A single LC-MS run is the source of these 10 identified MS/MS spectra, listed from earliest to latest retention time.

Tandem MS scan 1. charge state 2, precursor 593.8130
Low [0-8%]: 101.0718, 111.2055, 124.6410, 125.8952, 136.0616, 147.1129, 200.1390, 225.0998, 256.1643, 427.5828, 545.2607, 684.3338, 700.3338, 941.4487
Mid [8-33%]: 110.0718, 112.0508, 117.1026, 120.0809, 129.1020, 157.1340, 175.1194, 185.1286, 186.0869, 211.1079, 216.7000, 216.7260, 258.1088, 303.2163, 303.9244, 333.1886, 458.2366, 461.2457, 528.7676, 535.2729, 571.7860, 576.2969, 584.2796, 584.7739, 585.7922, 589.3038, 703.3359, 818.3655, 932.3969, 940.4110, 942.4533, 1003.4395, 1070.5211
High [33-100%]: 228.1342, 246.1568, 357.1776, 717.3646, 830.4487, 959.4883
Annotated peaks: y1 +R at 175.1194; y2 +A at 246.1568; y3 +S at 333.1886; y4 +Q at 461.2457; y5 +Q at 589.3038; y6 +Q at 717.3646; y7 +L at 830.4487; y8 +E at 959.4883; b2 +VQ at 228.1342; b3 +E at 357.1776; y6-NH3 at 700.3338; y9-NH3 at 1070.5211; y9-H2O++ at 535.2729; b2-NH3 at 211.1079; a2 at 200.1390; internal-QE at 258.1088; imm(Q) at 101.0718
Top hit: VQELQQQSAR (prob. 0.99)
Further peaks fit a co-eluting peptide: ALANDGTSPGER [z=2] - b2 at 185.1286; b3 at 256.1643; y4 at 458.2366; y7 at 703.3359; y8 at 818.3655; y10 at 1003.4395

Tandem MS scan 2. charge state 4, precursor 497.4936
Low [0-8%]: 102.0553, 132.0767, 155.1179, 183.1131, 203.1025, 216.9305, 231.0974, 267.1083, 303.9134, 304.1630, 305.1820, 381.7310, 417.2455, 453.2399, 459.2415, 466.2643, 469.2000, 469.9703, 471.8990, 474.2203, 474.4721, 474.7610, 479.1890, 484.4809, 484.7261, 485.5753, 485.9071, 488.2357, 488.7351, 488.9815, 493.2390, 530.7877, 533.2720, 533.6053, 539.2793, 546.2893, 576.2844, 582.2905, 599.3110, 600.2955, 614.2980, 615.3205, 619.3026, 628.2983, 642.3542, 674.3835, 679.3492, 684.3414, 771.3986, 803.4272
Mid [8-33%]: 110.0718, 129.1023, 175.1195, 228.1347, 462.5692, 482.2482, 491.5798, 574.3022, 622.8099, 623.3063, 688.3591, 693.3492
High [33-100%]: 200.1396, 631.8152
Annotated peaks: y3 +TGK at 305.1820; y6 +SLH at 642.3542; y7 +E at 771.3986; y11++ at 615.3205; y12+++ +K at 453.2399; y14+++ +EE at 539.2793; y15+++ +E at 582.2905; b16+++ at 614.2980; y1-H2O at 129.1023; parent-NH3++++ at 493.2390; imm(E) at 102.0553; imm(H) at 110.0718
Top hit: NQEEEKSGKWESLHTGK (prob. 0.90)

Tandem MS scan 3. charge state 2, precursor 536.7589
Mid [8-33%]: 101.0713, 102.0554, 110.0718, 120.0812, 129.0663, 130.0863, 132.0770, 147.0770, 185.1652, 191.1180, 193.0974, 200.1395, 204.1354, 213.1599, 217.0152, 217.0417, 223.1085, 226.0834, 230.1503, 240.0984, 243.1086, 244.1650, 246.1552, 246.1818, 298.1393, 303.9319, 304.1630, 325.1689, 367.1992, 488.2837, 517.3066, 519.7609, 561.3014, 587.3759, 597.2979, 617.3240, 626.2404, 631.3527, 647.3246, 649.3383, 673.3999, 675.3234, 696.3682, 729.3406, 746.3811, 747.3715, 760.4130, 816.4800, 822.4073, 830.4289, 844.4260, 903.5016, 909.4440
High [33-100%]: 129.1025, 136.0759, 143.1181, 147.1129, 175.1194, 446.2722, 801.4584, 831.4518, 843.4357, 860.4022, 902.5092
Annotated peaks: y1 +R at 175.1194; y4 +VAT at 446.2722; y5 +D at 561.3014; y7 +NF at 822.4073; y8 +S at 909.4440; a2 at 223.1085; imm(F) at 120.0812; imm(Y) at 136.0759
Top hit: YSNFDVATR (prob. 0.99)

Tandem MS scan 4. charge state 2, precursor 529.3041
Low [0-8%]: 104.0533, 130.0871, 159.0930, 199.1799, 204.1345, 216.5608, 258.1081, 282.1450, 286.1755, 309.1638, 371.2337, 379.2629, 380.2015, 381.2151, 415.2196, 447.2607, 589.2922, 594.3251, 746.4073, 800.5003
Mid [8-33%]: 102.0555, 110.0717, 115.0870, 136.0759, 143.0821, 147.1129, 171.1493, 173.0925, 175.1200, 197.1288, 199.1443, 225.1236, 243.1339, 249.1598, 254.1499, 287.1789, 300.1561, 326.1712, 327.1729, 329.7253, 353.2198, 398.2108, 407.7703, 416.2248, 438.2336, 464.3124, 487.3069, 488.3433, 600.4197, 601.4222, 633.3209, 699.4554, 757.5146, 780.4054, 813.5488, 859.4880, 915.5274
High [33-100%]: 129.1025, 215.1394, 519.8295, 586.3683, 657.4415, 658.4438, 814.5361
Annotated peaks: y1 +R at 175.1200; y5 at 487.3069; y6 +V at 586.3683; y7 +L at 699.4554; y8 +T at 800.5003; y9 +D at 915.5274; b2 +AA at 143.0821; b3 +D at 258.1081; a2 at 115.0870
Top hit: AADTLVAGAIR (prob. 0.90)
Further peaks fit a co-eluting peptide: VVLIGESGVGK [z=2] - y1 at 147.1129; b2 at 199.1443; y2 at 204.1345; y5 at 447.2607; y7 at 633.3209; y8 at 746.4073; y9 at 859.4880

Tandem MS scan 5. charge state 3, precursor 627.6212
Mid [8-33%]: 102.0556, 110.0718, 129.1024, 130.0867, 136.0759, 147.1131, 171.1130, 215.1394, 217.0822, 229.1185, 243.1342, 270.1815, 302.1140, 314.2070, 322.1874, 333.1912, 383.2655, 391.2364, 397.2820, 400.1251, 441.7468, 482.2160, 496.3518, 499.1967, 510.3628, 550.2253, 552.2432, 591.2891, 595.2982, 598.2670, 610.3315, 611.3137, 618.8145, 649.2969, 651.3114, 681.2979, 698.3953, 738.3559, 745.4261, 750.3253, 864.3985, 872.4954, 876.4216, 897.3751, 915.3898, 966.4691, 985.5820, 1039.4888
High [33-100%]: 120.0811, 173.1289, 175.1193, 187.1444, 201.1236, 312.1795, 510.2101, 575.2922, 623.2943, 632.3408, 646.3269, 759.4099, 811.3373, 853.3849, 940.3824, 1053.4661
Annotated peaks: y1 +K at 147.1131; y2 +W at 333.1912; y5 +GNS at 591.2891; y6 +F at 738.3559; y7 +D at 853.3849; y8 +L at 966.4691; b3 +DHM(ox) at 400.1251; b4 +V at 499.1967; b5 +V at 598.2670; b8 +TSE at 915.3898; y1-H2O at 129.1024; y1-NH3 at 130.0867; b6-H2O at 681.2979; b8-H2O at 897.3751; imm(E) at 102.0556; imm(H) at 110.0718; imm(F) at 120.0811
Top hit: DHM(ox)VVTSELDFGNSWK (prob. 0.99)
Further peaks fit a co-eluting peptide: SIIEC(cam)VDDFR [z=2] - y1 at 175.1193; b2 at 201.1236; b3 at 314.2070; y2 at 322.1874; y4 at 552.2432; y5 at 651.3114; y6 at 811.3373; y7 at 940.3824; y8 at 1053.4661

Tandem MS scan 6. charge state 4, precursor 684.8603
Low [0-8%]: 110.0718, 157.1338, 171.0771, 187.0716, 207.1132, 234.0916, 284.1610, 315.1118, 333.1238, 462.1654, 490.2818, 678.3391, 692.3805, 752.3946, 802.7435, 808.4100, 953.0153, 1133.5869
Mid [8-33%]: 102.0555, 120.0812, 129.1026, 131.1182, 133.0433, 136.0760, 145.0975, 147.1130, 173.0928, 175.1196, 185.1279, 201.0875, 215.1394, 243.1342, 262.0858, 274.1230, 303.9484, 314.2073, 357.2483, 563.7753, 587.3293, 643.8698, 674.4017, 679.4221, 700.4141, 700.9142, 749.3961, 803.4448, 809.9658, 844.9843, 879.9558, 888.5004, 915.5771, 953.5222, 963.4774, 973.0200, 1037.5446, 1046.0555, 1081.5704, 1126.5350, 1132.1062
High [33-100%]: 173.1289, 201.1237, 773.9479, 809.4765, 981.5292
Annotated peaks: y1 +K at 147.1130; y3 +PL at 357.2483; y6 +PPQ at 679.4221; y10++ at 587.3293; y11++ +L at 643.8698; y12++ +L at 700.4141; y13++ +F at 773.9479; y15++ +AA at 844.9843; y16++ +S at 888.5004; y17++ +E at 953.0153; y18++ +G at 981.5292; y19++ +E at 1046.0555; y20++ +A at 1081.5704; y21++ +T at 1132.1062; y22+++ +C(cam) at 808.4100; b2 +SL at 201.1237; b3 +L at 314.2073; y1-H2O at 129.1026; y18-NH3++ at 973.0200; y19-NH3++ at 1037.5446; a2 at 173.1289; internal-TA-CO at 145.0975; internal-TA at 173.0928; internal-EG at 187.0716; internal-AE at 201.0875; internal-C(cam)T-CO at 234.0916; internal-C(cam)T at 262.0858; internal-LC(cam) at 274.1230; internal-C(cam)TA-H2O at 315.1118; internal-C(cam)TA at 333.1238; internal-C(cam)TAE at 462.1654; imm(E) at 102.0555; imm(H) at 110.0718; imm(F) at 120.0812; imm(C(cam)) at 133.0433; y12++ M+1 at 700.9142; y17++ M+1 at 953.5222
Top hit: SLLC(cam)TAEGESAAFLLSNHRPPQPLK (prob. 0.99)

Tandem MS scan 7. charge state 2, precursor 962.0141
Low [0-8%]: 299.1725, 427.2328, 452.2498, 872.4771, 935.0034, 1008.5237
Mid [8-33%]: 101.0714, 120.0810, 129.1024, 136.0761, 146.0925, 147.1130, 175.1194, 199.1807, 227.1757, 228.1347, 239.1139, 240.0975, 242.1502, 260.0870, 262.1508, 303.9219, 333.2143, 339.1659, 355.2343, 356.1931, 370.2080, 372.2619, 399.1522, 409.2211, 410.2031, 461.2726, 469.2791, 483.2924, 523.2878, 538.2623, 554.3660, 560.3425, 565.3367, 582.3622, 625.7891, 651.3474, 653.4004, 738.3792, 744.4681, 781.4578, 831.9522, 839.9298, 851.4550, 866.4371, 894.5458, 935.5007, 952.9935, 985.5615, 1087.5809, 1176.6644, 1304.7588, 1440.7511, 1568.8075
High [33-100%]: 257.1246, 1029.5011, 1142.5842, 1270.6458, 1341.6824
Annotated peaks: y1 +R at 175.1194; y2 +S at 262.1508; y3 +F at 409.2211; y4 +E at 538.2623; y5 +I at 651.3474; y6 +S at 738.3792; y7 +Q at 866.4371; y8 +Y at 1029.5011; y9 +I at 1142.5842; y10 +Q at 1270.6458; y11 +A at 1341.6824; y12 +V at 1440.7511; y13 +Q at 1568.8075; b2 +LL at 227.1757; b3 +Q at 355.2343; b4 +Q at 483.2924; b5 +V at 582.3622; b6 +A at 653.4004; b7 +Q at 781.4578; b8 +I at 894.5458; y14-H2O++ at 839.9298; b5-NH3 at 565.3367; a2 at 199.1807; a5 at 554.3660; internal-QV at 228.1347; internal-LQ at 242.1502; internal-QQ at 257.1246; internal-QVA at 299.1725; internal-QQV at 356.1931; internal-LQQ at 370.2080; internal-QQVA at 427.2328; internal-LQQV at 469.2791; imm(Q) at 101.0714; imm(F) at 120.0810; imm(Y) at 136.0761
Top hit: LLQQVAQIYQSIEFSR (prob. 0.90)

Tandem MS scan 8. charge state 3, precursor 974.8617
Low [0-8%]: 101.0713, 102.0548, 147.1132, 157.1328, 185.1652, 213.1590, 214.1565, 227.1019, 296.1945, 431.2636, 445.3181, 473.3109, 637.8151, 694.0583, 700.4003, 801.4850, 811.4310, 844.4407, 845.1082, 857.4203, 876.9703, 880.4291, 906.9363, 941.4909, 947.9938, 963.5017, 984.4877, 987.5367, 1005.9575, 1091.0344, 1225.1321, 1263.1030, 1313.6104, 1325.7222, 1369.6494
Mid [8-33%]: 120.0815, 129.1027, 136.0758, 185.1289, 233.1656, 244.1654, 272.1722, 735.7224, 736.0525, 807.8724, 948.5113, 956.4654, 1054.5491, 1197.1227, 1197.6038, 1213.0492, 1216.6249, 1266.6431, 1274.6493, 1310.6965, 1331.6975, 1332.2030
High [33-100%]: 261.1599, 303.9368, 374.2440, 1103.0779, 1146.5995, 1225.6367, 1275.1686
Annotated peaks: y7 at 801.4850; y9 +AD at 987.5367; y12 +PQL at 1325.7222; y16++ at 876.9703; y17++ +E at 941.4909; y19++ +PE at 1054.5491; y20++ +P at 1103.0779; y21++ +S at 1146.5995; y22++ +T at 1197.1227; y23++ +G at 1225.6367; y24++ +V at 1275.1686; y25++ +L at 1331.6975; b2 +LF at 261.1599; b3 +L at 374.2440; b4 +V at 473.3109; y23-H2O++ at 1216.6249; y24-NH3++ at 1266.6431; b7-H2O at 700.4003; a2 at 233.1656; a4 at 445.3181; internal-LA-CO at 157.1328; internal-LA at 185.1289; internal-LV-CO at 185.1652; internal-LV at 213.1590; internal-PE at 227.1019; imm(Q) at 101.0713; imm(E) at 102.0548; imm(F) at 120.0815; y25++ M+1 at 1332.2030
Top hit: LFLVGTSPPEEAAREPQLADLLSLEAR (prob. 0.90)

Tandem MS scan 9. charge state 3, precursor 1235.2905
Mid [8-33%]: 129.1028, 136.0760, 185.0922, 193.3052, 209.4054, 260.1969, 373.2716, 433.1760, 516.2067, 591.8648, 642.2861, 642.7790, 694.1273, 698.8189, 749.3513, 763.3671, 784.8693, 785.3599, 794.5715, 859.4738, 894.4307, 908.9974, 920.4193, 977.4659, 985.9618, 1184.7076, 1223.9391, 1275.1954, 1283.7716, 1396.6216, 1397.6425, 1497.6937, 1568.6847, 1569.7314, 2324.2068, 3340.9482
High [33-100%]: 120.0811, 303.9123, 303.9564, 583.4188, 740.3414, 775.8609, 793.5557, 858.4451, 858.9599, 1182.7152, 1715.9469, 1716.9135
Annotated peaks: y2 +IK at 260.1969; y5 +PLL at 583.4188; y7 +PL at 793.5557; y10 +PEY at 1182.7152; y10++ at 591.8648; y11 +T at 1283.7716; y15 at 1715.9469; y16++ +T at 908.9974; b7 at 920.4193; b10++ +SFE at 642.2861; b11 +L at 1396.6216; b11++ at 698.8189; b12 +T at 1497.6937; b12++ at 749.3513; b13++ +A at 784.8693; y1-H2O at 129.1028; b12-H2O++ at 740.3414; b13-H2O++ at 775.8609; b17-H2O++ at 985.9618; internal-PDGY at 433.1760; imm(F) at 120.0811; imm(Y) at 136.0760
Top hit: VDREQYESFELTAFATTPDGYTPEYPLPLLIK (prob. 0.90)

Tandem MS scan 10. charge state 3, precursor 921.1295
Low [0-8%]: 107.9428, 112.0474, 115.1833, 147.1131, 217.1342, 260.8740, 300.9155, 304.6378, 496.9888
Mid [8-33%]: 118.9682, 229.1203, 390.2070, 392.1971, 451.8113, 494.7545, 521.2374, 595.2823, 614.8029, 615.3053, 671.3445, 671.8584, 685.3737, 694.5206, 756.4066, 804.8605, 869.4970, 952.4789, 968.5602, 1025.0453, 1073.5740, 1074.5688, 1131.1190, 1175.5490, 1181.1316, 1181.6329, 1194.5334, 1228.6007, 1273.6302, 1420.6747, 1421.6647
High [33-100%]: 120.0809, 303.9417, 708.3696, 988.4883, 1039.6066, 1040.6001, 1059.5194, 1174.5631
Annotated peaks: y8 at 988.4883; y8++ at 494.7545; y9 +A at 1059.5194; y10 +D at 1174.5631; y11 +V at 1273.6302; y12 +F at 1420.6747; b6 at 595.2823; b7 +L at 708.3696; b9 +PF at 952.4789; b11 +FE at 1228.6007; b11++ at 614.8029; b12++ +I at 671.3445; internal-PFF at 392.1971; internal-PFFE at 521.2374; imm(F) at 120.0809; b11++ M+1 at 615.3053
Top hit: IHESAGLPFFEIFVDAPLNIC(cam)ESR (prob. 0.90)
Further peaks fit a co-eluting peptide: ESQELAQHAAEIGADGIAVIAPFFFK [z=3] - y1 at 147.1131; y5 at 685.3737; y6 at 756.4066; y7 at 869.4970; y8 at 968.5602; b11 at 1194.5334

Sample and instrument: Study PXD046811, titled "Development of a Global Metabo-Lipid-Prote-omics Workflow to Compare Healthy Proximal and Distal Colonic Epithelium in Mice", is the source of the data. In terms of species, the sample is from Mus musculus. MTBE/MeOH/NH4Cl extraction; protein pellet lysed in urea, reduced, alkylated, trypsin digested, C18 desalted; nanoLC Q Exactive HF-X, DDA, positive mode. Sample details: genotype: wild type; health: healthy. Proteolysis: trypsin. Spectra were recorded on Q Exactive HF-X using HCD fragmentation.